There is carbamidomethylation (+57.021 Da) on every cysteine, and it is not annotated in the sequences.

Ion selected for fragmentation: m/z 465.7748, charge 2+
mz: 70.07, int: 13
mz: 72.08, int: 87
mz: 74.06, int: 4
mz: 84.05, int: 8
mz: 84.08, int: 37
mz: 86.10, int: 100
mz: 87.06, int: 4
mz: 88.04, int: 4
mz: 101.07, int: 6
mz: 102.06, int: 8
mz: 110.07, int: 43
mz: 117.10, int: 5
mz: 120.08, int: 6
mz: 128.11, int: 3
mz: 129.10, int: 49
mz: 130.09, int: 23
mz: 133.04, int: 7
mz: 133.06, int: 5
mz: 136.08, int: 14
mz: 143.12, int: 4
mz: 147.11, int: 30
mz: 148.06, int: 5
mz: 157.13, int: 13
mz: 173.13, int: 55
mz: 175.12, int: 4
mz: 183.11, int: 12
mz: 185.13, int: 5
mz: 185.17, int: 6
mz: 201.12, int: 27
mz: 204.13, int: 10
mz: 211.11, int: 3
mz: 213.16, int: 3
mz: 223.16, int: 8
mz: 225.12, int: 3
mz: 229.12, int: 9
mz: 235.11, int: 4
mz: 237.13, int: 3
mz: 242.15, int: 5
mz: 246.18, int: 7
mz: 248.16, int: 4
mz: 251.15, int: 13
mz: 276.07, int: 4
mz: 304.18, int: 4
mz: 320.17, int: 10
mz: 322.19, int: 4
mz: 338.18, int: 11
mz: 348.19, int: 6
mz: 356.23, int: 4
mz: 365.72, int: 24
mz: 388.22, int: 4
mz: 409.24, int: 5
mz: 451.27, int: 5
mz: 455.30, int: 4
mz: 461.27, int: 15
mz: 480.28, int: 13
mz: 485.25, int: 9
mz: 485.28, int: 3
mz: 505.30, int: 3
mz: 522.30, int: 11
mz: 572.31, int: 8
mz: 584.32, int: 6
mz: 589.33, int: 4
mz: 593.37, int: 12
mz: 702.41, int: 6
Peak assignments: {"y1+": 147.11, "y2+": 246.18, "y3+": 409.24, "y4+": 480.28, "y5+": 593.37, "y6++": 365.72, "b2+": 201.12, "b3+": 338.18, "b4+": 451.27, "b5+": 522.30, "y1-H2O+": 129.10, "y1-NH3+": 130.09, "b2-H2O+": 183.11, "b3-H2O+": 320.17, "a2+": 173.13, "LA-CO internal": 157.13, "LA internal": 185.13, "IH-CO internal": 223.16, "AY internal": 235.11, "IH internal": 251.15, "HLA internal": 322.19, "LAY internal": 348.19, "HLAY internal": 485.25, "V immonium": 72.08, "K-NH3 immonium": 84.08, "L/I immonium": 86.10, "H immonium": 110.07, "Y immonium": 136.08}
Best hit: SIHLAYVK - secure
PTMs: none | Calculated monoisotopic mass: 929.5335 Da | Backbone bonds with an ion: 6 of 7 | Protein: Lysosome membrane protein 2 (scarb2a, A0A8C4DEG6) | Protein positions: 280-287 | Observed mass: 929.535 Da | Residues whose order the peaks leave open: S1-I2

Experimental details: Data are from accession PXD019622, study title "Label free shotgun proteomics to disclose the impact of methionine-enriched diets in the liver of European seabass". The biological source of the sample is Dicentrarchus labrax. Protease for the digest: trypsin. Spectrometer: Q Exactive.